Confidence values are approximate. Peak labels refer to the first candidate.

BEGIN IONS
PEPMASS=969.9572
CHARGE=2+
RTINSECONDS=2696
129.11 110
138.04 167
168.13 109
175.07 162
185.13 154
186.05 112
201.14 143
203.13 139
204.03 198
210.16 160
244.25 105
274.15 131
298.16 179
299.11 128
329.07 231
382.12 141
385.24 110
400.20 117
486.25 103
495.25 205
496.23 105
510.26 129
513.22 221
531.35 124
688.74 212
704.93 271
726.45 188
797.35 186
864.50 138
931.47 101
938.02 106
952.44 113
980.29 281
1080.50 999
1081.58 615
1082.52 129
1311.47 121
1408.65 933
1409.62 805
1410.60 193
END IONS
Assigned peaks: 175.07 a2 or y1, 185.13 b2-H2O, 203.13 b2, 298.16 b3-H2O, 385.24 b4-H2O, 510.26 y4, 513.22 b6-H2O, 531.35 b6, 704.93 y12++, 726.45 y6, 797.35 y7, 1080.50 y9, 1081.58 y9 isotope, 1311.47 y11, 1408.65 y12, 1409.62 y12 isotope
Match: TTLSGAPCQPWASEATYR [highly likely, 90%]
Mass error: +2.9 ppm
Cleavages seen: 7 of 17
Source protein: Coagulation factor XII (F12, P00748)
Taxon: Homo sapiens
Order not shown by the fragments: L3-A6, C8-Q9, P10-W11, S13-E14, A15-R18

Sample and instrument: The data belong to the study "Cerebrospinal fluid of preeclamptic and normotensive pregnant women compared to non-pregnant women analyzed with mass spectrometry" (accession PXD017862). The sample was prepared from Homo sapiens. Sample details: material: cerebrospinal fluid. Protease for the digest: trypsin. Instrument: Orbitrap Fusion Lumos (fragmentation by HCD). Fragments were measured at unit resolution, so match them within 0.5 m/z.